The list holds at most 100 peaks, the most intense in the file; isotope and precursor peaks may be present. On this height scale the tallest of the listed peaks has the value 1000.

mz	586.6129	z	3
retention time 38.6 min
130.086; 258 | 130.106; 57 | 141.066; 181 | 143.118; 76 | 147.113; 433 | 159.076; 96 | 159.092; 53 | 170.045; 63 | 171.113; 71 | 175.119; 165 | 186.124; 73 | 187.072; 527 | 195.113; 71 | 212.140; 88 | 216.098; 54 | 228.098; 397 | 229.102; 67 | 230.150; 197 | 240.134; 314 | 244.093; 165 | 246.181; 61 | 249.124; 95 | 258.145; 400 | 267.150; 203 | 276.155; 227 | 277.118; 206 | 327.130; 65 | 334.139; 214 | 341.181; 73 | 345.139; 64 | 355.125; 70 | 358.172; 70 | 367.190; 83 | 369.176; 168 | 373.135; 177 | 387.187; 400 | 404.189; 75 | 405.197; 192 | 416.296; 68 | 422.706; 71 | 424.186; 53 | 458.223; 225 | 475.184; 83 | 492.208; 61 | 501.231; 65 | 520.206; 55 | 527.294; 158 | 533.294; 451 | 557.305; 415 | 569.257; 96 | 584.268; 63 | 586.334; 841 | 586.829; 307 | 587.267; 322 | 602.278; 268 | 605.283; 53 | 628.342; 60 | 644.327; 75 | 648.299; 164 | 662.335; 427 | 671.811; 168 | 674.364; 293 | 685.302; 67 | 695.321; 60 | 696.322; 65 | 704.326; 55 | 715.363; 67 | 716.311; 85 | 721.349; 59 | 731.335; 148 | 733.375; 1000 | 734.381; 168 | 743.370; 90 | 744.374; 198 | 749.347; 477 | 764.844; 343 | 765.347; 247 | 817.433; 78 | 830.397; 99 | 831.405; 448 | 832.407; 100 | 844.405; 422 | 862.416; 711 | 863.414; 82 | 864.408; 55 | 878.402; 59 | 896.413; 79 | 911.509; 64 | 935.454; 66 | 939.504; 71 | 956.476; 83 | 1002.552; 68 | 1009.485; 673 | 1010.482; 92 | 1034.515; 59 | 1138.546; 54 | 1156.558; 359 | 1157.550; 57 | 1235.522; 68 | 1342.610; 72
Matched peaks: 147.113 -> y1 +K, 276.155 -> y2 +E, 405.197 -> y3 +E, 533.294 -> y4 +K, 267.150 -> y4^2, 662.335 -> y5 +E, 733.375 -> y6 +A, 367.190 -> y6^2, 862.416 -> y7 +E, 1009.485 -> y8 +F, 1156.558 -> y9 +F, 1342.610 -> y11 +GE, 671.811 -> y11^2, 764.844 -> y13^2 +GE, 230.150 -> b2 +TK, 602.278 -> b6, 749.347 -> b7 +F, 896.413 -> b8 +F, 130.086 -> y1-NH3, 258.145 -> y2-H2O, 387.187 -> y3-H2O, 644.327 -> y5-H2O, 715.363 -> y6-H2O, 844.405 -> y7-H2O, 422.706 -> y7-H2O^2, 1138.546 -> y9-H2O, 212.140 -> b2-H2O, 584.268 -> b6-H2O, 731.335 -> b7-H2O, 878.402 -> b8-H2O, 721.349 -> a7, 159.076 -> internal GE-CO, 186.124 -> internal KG, 187.072 -> internal GE, 244.093 -> internal GEG, 249.124 -> internal EF-CO, 277.118 -> internal EF, 334.139 -> internal GEF, 373.135 -> internal GEGE, 424.186 -> internal EFF, 458.223 -> internal EAEK, 734.381 -> y6+i, 765.347 -> y13^2+i, 863.414 -> y7+i, 1010.482 -> y8+i
Rank 1: TKGEGEFFEAEKEEK - confident, 99%
Molecular formula: C77H116N18O29 | Theoretical neutral mass: 1756.8156 Da | Backbone bonds with an ion: 11 of 14 | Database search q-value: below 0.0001 | Protein: 60S ribosomal protein L6 (KK1_004957, A0A151TZ72) | Protein positions: 168-182 | Species: Cajanus cajan | Observed mass: 1756.817 Da | Residues the ladder does not order: T1-K2, G3-E4, G5-E6

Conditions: Taxon: Cajanus cajan. Protease used: trypsin. The spectra were recorded on Q Exactive HF.